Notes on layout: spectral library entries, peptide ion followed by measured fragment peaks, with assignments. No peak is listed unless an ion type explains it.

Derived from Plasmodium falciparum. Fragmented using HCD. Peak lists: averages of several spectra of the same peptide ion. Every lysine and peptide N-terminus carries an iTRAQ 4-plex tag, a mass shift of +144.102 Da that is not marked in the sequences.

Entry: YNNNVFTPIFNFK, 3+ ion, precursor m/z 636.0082
    136.076 0.33 [immonium Y]
    145.108 0.20 [intact tag]
    171.113 0.04 [int TP-28]
    181.098 0.04 [int TP-18]
    183.150 0.48 [int PI-28]
    199.109 0.05 [int TP]
    211.145 0.21 [int PI]
    221.129 0.08 [int FT-28]
    231.113 0.04 [int FT-18]
    233.166 0.05 [int IF-28]
    234.124 0.04 [int FN-28]
    249.124 0.12 [int FT]
    261.160 0.04 [int IF]
    262.120 0.07 [int FN]
    291.216 0.62 [y_1]
    308.174 0.11 [b_1]
    328.167 0.03 [int NNV]
    358.214 0.04 [int PIF]
    422.217 0.08 [b_2]
    438.285 0.41 [y_2]
    455.271 0.10 [y_6(2+)]
    472.257 0.04 [int PIFN]
    508.265 0.05 [a_3]
    535.306 0.08 [y_3-17]
    536.261 0.29 [b_3]
    552.329 0.39 [y_3]
    619.325 0.03 [int PIFNF]
    622.309 0.12 [a_4]
    633.277 0.08 [b_4-17]
    650.304 1.00 [b_4]
    682.371 0.05 [y_4-17]
    699.398 0.60 [y_4]
    721.379 0.12 [a_5]
    732.347 0.05 [b_5-17]
    749.373 0.61 [b_5]
    812.483 0.12 [y_5]
    879.416 0.03 [b_6-17]
    896.443 0.10 [b_6]
    909.536 0.34 [y_6]
    979.479 0.07 [b_7-18]
    1010.583 0.05 [y_7]
Posterior probability: 99%

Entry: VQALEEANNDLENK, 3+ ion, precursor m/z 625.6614
    101.072 0.06 [immonium Q]
    102.055 0.26 [immonium E]
    145.108 0.38 [intact tag]
    244.178 0.07 [b_1]
    291.216 1.00 [y_1]
    344.123 0.07 [int NND]
    372.238 0.22 [b_2]
    388.234 0.14 [y_2-17]
    405.260 0.63 [y_2]
    415.281 0.06 [a_3]
    443.276 0.73 [b_3]
    516.293 0.27 [y_3-18]
    517.281 0.06 [y_3-17]
    522.271 0.09 [y_8-18(2+)]
    528.366 0.09 [a_4]
    534.305 0.43 [y_3]
    556.361 0.46 [b_4]
    647.389 0.26 [y_4]
    685.405 0.41 [b_5]
    762.419 0.13 [y_5]
    814.448 0.28 [b_6]
    876.462 0.06 [y_6]
    885.488 0.08 [b_7]
Posterior probability: 99%

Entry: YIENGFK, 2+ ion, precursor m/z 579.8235
    136.076 0.32 [immonium Y]
    145.109 0.94 [intact tag]
    172.072 0.02 [int NG]
    226.082 0.02 [int EN-18]
    244.093 0.05 [int EN]
    280.178 0.13 [a_1]
    291.215 1.00 [y_1]
    301.114 0.02 [int ENG]
    308.172 0.40 [b_1]
    393.263 0.03 [a_2]
    421.257 0.06 [b_2]
    438.284 0.15 [y_2]
    495.305 0.22 [y_3]
    522.304 0.02 [a_3]
    550.300 0.07 [b_3]
    571.312 0.02 [precursor-17(2+)]
    592.322 0.07 [y_4-17]
    609.348 0.18 [y_4]
    664.343 0.03 [b_4]
    703.352 0.02 [b_5-18]
    720.381 0.07 [y_5-18]
    721.367 0.08 [b_5]
    738.391 0.14 [y_5]
    834.450 0.02 [y_6-17]
    851.475 0.10 [y_6]
Posterior probability: 99%